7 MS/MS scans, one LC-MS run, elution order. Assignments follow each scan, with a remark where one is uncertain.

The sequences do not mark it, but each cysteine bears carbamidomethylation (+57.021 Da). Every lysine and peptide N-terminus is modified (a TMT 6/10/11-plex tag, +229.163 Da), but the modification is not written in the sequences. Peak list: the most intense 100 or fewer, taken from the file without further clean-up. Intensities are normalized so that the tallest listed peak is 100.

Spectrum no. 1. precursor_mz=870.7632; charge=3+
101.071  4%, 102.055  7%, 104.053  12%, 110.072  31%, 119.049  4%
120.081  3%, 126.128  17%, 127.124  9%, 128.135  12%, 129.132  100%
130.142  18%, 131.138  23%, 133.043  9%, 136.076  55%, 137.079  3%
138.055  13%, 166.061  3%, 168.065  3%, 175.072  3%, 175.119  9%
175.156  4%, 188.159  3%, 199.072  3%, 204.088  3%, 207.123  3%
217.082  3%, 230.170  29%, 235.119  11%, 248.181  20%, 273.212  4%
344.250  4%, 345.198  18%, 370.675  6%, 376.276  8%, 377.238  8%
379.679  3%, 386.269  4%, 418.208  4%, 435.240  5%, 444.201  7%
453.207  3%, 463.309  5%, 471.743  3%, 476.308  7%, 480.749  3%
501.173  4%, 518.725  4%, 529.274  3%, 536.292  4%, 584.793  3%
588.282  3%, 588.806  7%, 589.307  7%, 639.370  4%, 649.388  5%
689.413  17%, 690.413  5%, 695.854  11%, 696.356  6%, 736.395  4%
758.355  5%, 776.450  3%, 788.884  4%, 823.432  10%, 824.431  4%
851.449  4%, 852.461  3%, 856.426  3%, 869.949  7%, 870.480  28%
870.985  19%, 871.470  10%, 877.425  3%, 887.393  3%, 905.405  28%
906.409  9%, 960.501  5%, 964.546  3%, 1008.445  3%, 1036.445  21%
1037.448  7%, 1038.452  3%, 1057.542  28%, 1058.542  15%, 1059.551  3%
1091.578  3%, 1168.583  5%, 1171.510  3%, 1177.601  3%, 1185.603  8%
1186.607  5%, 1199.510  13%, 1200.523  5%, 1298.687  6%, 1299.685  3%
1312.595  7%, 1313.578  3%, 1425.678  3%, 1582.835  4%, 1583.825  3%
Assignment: N[Deamidated]GGETSEMYLIQPHSSITPYR
ID confidence: 99%
PTMs: deamidation on N1
Cleavages seen: 13 of 20
Fragment ions:
  101.07 imm. Q
  102.06 imm. E
  104.05 imm. M
  110.07 imm. H
  126.13 reporter
  127.12 reporter
  128.14 reporter
  129.13 reporter
  130.14 reporter
  131.14 reporter
  136.08 imm. Y
  137.08 imm. Y 13C
  175.07 internal-SS
  175.12 y1
  199.07 internal-SE-H2O
  207.12 internal-PH-CO
  217.08 internal-SE
  230.17 whole tag
  235.12 internal-PH
  345.20 b1
  418.21 y3-NH3
  435.24 y3
  471.74 y8-H2O^2
  480.75 y8^2
  529.27 y9^2
  584.79 y10-NH3^2
  588.28 b4
  736.40 y6
  758.36 b6-H2O
  823.43 y7
  824.43 y7 13C
  887.39 b7-H2O
  905.41 b7
  906.41 b7 13C
  1008.45 a8
  1036.45 b8
  1037.45 b8 13C
  1038.45 b8 13C2
  1057.54 y9
  1058.54 y9 13C
  1059.55 y9 13C2
  1168.58 y10-NH3
  1171.51 a9
  1185.60 y10
  1186.61 y10 13C
  1199.51 b9
  1200.52 b9 13C
  1298.69 y11
  1299.69 y11 13C
  1312.60 b10
  1425.68 b11

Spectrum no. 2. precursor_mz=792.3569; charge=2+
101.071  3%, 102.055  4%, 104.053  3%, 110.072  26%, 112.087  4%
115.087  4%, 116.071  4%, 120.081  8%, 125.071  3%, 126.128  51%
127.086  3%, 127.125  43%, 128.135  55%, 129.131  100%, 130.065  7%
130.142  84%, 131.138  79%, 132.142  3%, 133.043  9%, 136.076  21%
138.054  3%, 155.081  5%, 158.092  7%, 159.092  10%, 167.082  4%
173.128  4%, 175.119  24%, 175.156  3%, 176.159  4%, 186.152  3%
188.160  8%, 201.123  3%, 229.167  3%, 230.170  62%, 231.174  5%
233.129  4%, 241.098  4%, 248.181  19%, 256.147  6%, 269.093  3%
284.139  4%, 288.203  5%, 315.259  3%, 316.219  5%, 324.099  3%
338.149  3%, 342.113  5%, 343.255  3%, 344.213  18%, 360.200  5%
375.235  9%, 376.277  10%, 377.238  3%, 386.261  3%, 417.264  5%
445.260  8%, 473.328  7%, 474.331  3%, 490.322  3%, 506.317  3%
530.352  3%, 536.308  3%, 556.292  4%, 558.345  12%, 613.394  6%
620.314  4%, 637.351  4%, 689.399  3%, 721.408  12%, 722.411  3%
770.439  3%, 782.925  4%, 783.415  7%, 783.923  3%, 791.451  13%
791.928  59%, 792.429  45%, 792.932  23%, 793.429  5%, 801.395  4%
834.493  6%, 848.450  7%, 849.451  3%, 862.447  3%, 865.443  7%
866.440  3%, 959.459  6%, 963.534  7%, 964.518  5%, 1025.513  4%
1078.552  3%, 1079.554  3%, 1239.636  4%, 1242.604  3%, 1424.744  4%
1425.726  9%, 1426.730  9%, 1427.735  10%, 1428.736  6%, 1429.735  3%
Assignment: NPDGSTTGPWCY
ID confidence: 45%
Competing matches: another sequence or form, probability 55%
Fragment ions:
  126.13 reporter
  127.13 reporter
  128.14 reporter
  129.13 reporter
  130.14 reporter
  131.14 reporter
  132.14 reporter 13C
  133.04 imm. C(cam)
  136.08 imm. Y
  159.09 imm. W
  230.17 whole tag
  231.17 whole tag 13C
  316.22 a1
  324.10 y2-H2O
  342.11 y2
  344.21 b1
  556.29 b3
  801.40 b6
  959.46 b8
  1242.60 b10

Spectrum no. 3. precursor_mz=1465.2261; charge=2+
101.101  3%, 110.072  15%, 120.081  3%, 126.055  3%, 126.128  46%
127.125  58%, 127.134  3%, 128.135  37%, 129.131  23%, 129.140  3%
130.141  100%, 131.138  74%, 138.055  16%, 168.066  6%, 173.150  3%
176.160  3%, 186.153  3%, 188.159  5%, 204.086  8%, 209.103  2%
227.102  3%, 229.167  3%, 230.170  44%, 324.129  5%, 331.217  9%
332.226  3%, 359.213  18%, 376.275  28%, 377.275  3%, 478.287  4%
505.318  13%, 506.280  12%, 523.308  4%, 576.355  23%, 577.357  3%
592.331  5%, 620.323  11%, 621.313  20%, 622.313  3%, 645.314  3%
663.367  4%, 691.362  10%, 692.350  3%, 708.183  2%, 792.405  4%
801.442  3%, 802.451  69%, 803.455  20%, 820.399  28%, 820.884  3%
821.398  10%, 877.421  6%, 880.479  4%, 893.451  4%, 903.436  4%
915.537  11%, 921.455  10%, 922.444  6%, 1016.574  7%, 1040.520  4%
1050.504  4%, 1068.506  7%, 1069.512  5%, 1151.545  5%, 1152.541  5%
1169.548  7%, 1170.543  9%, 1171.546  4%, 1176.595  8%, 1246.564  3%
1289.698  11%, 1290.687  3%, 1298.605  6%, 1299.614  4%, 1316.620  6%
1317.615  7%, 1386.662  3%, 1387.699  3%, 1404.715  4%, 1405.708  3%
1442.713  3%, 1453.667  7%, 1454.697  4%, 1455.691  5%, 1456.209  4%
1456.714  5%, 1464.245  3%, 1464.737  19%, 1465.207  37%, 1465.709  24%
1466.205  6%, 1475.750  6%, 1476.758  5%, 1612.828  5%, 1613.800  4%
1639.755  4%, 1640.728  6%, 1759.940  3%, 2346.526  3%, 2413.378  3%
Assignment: unassigned

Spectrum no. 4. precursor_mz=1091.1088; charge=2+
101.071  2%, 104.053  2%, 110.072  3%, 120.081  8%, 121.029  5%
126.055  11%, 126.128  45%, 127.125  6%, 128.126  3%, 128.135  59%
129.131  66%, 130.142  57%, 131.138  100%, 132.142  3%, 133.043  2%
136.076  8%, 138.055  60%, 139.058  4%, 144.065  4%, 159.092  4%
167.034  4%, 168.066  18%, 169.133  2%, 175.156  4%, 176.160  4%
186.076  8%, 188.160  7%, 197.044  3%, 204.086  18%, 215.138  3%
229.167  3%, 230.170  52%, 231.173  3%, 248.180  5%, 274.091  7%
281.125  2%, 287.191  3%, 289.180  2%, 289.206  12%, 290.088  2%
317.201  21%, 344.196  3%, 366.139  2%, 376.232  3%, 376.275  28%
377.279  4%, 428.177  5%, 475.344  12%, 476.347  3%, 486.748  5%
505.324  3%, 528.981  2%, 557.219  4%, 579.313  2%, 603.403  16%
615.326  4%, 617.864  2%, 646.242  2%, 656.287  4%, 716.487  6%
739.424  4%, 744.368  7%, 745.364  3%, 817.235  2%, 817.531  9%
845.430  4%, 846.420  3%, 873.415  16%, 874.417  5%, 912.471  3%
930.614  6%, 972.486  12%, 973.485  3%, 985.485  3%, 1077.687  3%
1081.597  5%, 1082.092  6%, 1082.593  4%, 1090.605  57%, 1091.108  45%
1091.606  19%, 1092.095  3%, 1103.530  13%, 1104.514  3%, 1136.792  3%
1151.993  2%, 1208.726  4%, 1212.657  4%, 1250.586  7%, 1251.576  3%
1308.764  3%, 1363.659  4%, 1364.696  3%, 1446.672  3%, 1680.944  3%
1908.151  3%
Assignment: SPSNEEVMFLTIQVK picked at isotope +1
ID confidence: 99%
PTMs: only the fixed ones
Cleavages seen: 12 of 14
Taxon: Canis lupus
Fragment ions:
  101.07 imm. Q
  104.05 imm. M
  120.08 imm. F
  126.13 reporter
  127.13 reporter
  128.13 reporter
  128.14 reporter
  129.13 reporter
  130.14 reporter
  131.14 reporter
  132.14 reporter 13C
  230.17 whole tag
  231.17 whole tag 13C
  289.21 a1
  317.20 b1
  376.28 y1
  377.28 y1 13C
  428.18 internal-PSNE
  475.34 y2
  476.35 y2 13C
  557.22 internal-PSNEE
  603.40 y3
  615.33 b4
  656.29 internal-PSNEEV
  716.49 y4
  744.37 b5
  817.53 y5
  873.42 b6
  874.42 b6 13C
  930.61 y6
  972.49 b7
  973.49 b7 13C
  1077.69 y7
  1081.60 p-H2O^2
  1082.09 p-H2O^2 13C
  1082.59 p-H2O^2 13C2
  1090.61 p^2
  1091.11 p^2 13C
  1091.61 p^2 13C2
  1103.53 b8
  1208.73 y8
  1250.59 b9
  1363.66 b10

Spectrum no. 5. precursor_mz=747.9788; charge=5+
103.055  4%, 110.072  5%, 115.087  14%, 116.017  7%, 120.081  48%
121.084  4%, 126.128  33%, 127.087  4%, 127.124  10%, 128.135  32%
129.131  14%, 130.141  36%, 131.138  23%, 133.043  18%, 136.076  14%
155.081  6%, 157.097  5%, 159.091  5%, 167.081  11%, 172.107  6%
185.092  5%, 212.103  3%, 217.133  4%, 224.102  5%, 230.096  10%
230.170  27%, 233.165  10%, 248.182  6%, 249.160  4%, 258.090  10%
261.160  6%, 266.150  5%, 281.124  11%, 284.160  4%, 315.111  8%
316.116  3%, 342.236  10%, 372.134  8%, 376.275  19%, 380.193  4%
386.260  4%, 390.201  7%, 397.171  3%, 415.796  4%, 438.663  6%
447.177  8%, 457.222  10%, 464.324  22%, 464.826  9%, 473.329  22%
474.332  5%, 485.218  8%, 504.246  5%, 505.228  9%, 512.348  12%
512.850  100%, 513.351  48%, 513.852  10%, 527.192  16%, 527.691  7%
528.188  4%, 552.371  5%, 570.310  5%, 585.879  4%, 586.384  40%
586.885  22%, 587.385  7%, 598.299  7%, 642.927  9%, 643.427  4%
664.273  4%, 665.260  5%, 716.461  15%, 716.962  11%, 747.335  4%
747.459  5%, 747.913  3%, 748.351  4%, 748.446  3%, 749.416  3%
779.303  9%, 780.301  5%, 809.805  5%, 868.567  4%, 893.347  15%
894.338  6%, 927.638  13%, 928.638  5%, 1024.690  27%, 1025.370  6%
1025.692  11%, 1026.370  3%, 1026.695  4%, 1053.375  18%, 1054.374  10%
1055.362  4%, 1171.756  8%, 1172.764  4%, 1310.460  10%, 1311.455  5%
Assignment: CN[Deamidated]CNNCPCPGCGLLGGPSVFIFPPKPK
ID confidence: 75%
Competing matches: CNCN[Deamidated]NCPCPGCGLLGGPSVFIFPPKPK, probability 25%
Fragment ions for the leading candidate:
  120.08 imm. F
  121.08 imm. F 13C
  126.13 reporter
  127.09 internal-PG-CO
  127.12 reporter
  128.14 reporter
  129.13 reporter
  130.14 reporter
  131.14 reporter
  133.04 imm. C(cam)
  155.08 internal-PG
  157.10 internal-PS-CO
  167.08 internal-PS-H2O
  185.09 internal-PS
  212.10 internal-GGP
  230.10 internal-CP-CO
  230.17 whole tag
  233.17 internal-FI-CO
  258.09 internal-CP
  261.16 internal-FI
  266.15 internal-PSV-H2O
  284.16 internal-PSV
  315.11 internal-CPG
  316.12 internal-CPG 13C
  342.24 y5^3
  372.13 internal-NCP
  376.28 y1
  390.20 b1
  415.80 y3^2
  464.32 y4^2
  464.83 y4^2 13C
  473.33 y2
  474.33 y2 13C
  485.22 internal-PGCGL
  505.23 b2
  512.85 y5^2
  513.35 y5^2 13C
  513.85 y5^2 13C2
  552.37 internal-PPK
  586.38 y6^2
  586.89 y6^2 13C
  587.39 y6^2 13C2
  598.30 internal-PGCGLL
  642.93 y7^2
  643.43 y7^2 13C
  665.26 b3
  716.46 y8^2
  716.96 y8^2 13C
  779.30 b4
  780.30 b4 13C
  893.35 b5
  927.64 y4
  928.64 y4 13C
  1024.69 y5
  1025.69 y5 13C
  1026.70 y5 13C2
  1053.38 b6
  1054.37 b6 13C
  1171.76 y6
  1172.76 y6 13C
  1310.46 b8
  1311.46 b8 13C

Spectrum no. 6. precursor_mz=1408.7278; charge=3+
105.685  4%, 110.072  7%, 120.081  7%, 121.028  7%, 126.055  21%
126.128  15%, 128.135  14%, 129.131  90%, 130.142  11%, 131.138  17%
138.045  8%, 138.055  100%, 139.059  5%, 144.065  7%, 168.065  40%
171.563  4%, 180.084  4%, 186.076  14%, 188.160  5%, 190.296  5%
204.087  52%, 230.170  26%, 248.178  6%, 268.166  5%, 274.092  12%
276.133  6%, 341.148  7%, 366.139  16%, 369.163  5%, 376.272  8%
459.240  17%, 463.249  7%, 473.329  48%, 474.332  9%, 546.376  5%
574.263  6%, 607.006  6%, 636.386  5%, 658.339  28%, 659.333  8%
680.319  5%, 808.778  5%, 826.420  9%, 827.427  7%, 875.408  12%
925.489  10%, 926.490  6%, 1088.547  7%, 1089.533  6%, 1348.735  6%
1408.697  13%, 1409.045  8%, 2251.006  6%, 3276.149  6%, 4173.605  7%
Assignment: NDAQPAVYLFQPSPDQLHTGSASVVCLLNSFYPK picked at isotope +2
ID confidence: 35%
Competing matches: NDAQPAVYLFQPSPDQLHTGSASVVCLLN[Deamidated]SFYPK picked at isotope +1, probability 30%; NDAQPAVYLFQPSPDQ[Deamidated]LHTGSASVVCLLNSFYPK picked at isotope +1, probability 10%; NDAQPAVYLFQ[Deamidated]PSPDQLHTGSASVVCLLNSFYPK picked at isotope +1, probability 10%
Taxon: Canis lupus
Fragment ions for the leading candidate:
  110.07 imm. H
  120.08 imm. F
  126.13 reporter
  128.14 reporter
  129.13 reporter
  130.14 reporter
  131.14 reporter
  230.17 whole tag
  268.17 internal-PAV
  376.27 y1
  459.24 b2
  473.33 y2
  474.33 y2 13C
  636.39 y3
  658.34 b4
  826.42 b6
  827.43 b6 13C
  925.49 b7
  926.49 b7 13C
  1088.55 b8
  1348.74 b10

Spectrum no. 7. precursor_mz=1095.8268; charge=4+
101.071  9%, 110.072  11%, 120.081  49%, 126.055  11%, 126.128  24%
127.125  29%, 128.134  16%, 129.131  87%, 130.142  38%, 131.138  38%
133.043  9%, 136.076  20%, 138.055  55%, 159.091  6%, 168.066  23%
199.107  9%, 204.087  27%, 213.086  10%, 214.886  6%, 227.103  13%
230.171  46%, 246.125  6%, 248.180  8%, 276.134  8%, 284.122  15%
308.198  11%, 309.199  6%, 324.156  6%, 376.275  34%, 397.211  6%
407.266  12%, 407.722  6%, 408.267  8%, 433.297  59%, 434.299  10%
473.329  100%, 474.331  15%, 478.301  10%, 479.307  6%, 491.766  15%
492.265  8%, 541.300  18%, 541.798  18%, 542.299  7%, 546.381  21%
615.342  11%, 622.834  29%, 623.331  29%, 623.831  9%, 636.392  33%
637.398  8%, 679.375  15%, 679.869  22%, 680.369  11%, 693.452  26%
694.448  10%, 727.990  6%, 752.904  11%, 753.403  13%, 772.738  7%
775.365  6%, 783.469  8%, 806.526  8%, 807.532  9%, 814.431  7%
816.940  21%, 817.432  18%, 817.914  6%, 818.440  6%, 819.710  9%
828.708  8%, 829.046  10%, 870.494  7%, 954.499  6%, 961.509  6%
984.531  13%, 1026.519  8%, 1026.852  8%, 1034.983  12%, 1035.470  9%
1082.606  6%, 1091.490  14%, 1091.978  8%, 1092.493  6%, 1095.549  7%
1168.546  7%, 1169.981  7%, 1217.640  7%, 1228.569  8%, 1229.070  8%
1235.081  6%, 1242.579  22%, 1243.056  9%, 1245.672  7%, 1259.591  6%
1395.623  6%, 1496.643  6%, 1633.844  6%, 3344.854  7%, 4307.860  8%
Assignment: RNDAQPAVYLFQPSPDQLHTGSASVVCLLNSFYPK picked at isotope +2
ID confidence: 80%
Competing matches: RNDAQPAVYLFQ[Deamidated]PSPDQLHTGSASVVCLLNSFYPK picked at isotope +1, probability 5%
Taxon: Canis lupus
Fragment ions for the leading candidate:
  101.07 imm. Q
  110.07 imm. H
  120.08 imm. F
  126.13 reporter
  127.13 reporter
  128.13 reporter
  129.13 reporter
  130.14 reporter
  131.14 reporter
  133.04 imm. C(cam)
  136.08 imm. Y
  230.17 whole tag
  376.28 y1
  407.72 b5^2
  473.33 y2
  474.33 y2 13C
  491.77 b7^2
  492.27 b7^2 13C
  541.30 b8^2
  541.80 b8^2 13C
  542.30 b8^2 13C2
  615.34 b3
  622.83 b9^2
  623.33 b9^2 13C
  623.83 b9^2 13C2
  636.39 y3
  637.40 y3 13C
  679.38 b10^2
  752.90 b11^2
  753.40 b11^2 13C
  814.43 b5
  816.94 b12^2
  870.49 y5
  984.53 y6

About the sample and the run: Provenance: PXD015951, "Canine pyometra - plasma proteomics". Species of origin: Canis lupus familiaris. Recorded for this sample: material: blood plasma. Proteins were cut into peptides with trypsin. Tandem mass spectra were obtained on Q Exactive Plus.